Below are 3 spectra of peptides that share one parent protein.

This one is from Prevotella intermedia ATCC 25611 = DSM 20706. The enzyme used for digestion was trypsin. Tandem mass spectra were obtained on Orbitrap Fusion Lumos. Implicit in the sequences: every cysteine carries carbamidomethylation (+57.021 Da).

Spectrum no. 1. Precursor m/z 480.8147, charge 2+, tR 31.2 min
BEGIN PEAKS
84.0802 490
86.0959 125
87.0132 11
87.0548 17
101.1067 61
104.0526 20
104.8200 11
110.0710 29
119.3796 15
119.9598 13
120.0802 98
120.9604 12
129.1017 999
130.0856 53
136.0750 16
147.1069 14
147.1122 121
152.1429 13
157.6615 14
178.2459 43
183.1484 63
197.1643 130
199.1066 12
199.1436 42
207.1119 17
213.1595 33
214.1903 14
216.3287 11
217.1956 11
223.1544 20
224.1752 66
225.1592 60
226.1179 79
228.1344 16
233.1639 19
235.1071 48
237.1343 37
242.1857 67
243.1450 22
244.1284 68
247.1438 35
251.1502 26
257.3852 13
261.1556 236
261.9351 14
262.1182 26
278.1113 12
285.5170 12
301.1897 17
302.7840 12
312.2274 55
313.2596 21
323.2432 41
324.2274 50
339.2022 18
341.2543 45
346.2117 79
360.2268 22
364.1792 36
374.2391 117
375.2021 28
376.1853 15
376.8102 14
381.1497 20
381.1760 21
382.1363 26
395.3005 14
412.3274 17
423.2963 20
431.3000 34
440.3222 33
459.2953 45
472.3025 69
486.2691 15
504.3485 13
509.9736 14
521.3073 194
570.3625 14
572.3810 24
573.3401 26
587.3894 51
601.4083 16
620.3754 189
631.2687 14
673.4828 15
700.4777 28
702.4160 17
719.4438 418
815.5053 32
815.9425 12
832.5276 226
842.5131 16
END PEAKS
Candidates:
1. KIVNIVFK: 95%
Marked peaks:
- Imm-K-NH3, 84.0802
- Imm-L/I, 86.0959
- Imm-N, 87.0548
- a1+, 101.1067
- Imm-F, 120.0802
- y1-H2O+, 129.1017
- y1-NH3+, 130.0856
- y1+, 147.1122
- a2+, 214.1903
- b2-H2O+, 224.1752
- b2-NH3+, 225.1592
- b2+, 242.1857
- a3+, 313.2596
- b3-H2O+, 323.2432
- b3-NH3+, 324.2274
- b3+, 341.2543
- y6++, 360.2268
- p-NH3++, 472.3025
- y5+, 620.3754
- y6-NH3+, 702.4160
- y6+, 719.4438
- y7-NH3+, 815.5053
- y7+, 832.5276

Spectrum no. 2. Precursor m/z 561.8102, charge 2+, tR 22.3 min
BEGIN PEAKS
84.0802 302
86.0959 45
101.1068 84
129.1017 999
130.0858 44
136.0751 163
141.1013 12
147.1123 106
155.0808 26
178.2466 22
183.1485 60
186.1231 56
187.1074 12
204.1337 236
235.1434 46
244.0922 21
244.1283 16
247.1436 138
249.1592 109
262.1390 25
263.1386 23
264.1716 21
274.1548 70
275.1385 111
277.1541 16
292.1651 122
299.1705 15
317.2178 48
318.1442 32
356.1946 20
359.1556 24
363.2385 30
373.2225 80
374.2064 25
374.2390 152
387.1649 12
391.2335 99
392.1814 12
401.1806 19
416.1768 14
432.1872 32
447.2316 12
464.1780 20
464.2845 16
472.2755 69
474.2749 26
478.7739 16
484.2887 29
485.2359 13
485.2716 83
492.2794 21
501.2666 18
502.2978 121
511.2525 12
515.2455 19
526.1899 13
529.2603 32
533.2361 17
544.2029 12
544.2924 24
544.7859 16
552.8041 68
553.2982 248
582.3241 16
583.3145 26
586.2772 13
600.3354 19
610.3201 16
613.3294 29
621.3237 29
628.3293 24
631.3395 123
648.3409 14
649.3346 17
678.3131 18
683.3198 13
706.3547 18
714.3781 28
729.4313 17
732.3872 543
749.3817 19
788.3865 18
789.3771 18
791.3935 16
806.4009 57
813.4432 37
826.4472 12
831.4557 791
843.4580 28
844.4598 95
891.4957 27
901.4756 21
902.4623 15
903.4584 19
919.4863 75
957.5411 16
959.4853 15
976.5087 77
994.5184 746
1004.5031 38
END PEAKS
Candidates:
1. KYVTEQGLGK: 99%
Marked peaks:
- Imm-K-NH3, 84.0802
- Imm-L/I, 86.0959
- a1+, 101.1068
- y1-H2O+, 129.1017
- y1-NH3+, 130.0858
- Imm-Y, 136.0751
- y1+, 147.1123
- y2-H2O+, 186.1231
- y2-NH3+, 187.1074
- y2+, 204.1337
- internal YV-CO, 235.1434
- internal YV, 263.1386
- a2+, 264.1716
- b2-H2O+, 274.1548
- b2-NH3+, 275.1385
- b2+, 292.1651
- internal QGL, 299.1705
- y3+, 317.2178
- internal QGLG, 356.1946
- internal TEQ, 359.1556
- a3+, 363.2385
- b3-H2O+, 373.2225
- b3-NH3+, 374.2064
- y4+, 374.2390
- b3+, 391.2335
- internal TEQG, 416.1768
- a4+, 464.2845
- b4-H2O+, 474.2749
- y5-NH3+, 485.2716
- b4+, 492.2794
- y5+, 502.2978
- p-H2O++, 552.8041
- p-NH3++, 553.2982
- y6-H2O+, 613.3294
- b5+, 621.3237
- y6+, 631.3395
- y7-H2O+, 714.3781
- y7+, 732.3872
- b6+, 749.3817
- b7-H2O+, 788.3865
- b7-NH3+, 789.3771
- b7+, 806.4009
- y8-H2O+, 813.4432
- y8+, 831.4557
- a8+, 891.4957
- b8-H2O+, 901.4756
- b8-NH3+, 902.4623
- b8+, 919.4863
- b9-NH3+, 959.4853
- b9+, 976.5087
- y9+, 994.5184
Further peaks fit a co-eluting peptide: YIDKQPLDK [z=2] - y2+ 262.1390, b2+ 277.1541, b3+ 392.1814, y4+ 472.2755, y5+ 600.3354, y7+ 843.4580

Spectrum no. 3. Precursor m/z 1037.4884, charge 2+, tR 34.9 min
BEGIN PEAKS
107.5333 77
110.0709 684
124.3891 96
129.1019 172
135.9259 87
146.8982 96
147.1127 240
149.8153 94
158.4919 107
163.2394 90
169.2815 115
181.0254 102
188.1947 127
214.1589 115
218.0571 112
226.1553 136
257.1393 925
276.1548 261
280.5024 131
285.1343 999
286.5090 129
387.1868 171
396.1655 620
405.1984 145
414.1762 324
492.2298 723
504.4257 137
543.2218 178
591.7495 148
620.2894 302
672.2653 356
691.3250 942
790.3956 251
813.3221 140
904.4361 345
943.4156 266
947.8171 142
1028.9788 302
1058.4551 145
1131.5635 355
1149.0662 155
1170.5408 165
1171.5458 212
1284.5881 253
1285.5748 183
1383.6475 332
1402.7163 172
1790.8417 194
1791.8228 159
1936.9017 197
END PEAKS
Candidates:
1. HFEEEGTLNLNVAQSEEK: 99%
Marked peaks:
- Imm-H, 110.0709
- y1-H2O+, 129.1019
- y1+, 147.1127
- a2+, 257.1393
- y2+, 276.1548
- b2+, 285.1343
- y3-H2O+, 387.1868
- b3-H2O+, 396.1655
- y3+, 405.1984
- b3+, 414.1762
- y4+, 492.2298
- b4+, 543.2218
- y5+, 620.2894
- b5+, 672.2653
- y6+, 691.3250
- y7+, 790.3956
- y8+, 904.4361
- b8+, 943.4156
- p-NH3++, 1028.9788
- y10+, 1131.5635
- b10+, 1170.5408
- b10+ iso1, 1171.5458
- b11+, 1284.5881
- b12+, 1383.6475
- y13+, 1402.7163
- y17+, 1936.9017

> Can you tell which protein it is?
Leucine--tRNA ligase (leuS, A0A2M8MBA4).

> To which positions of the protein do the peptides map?
HFEEEGTLNLNVAQSEEK (163-180), KYVTEQGLGK (467-476), KIVNIVFK (942-949).

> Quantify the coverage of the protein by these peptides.
Covered: 36 of 949 residues = 4%.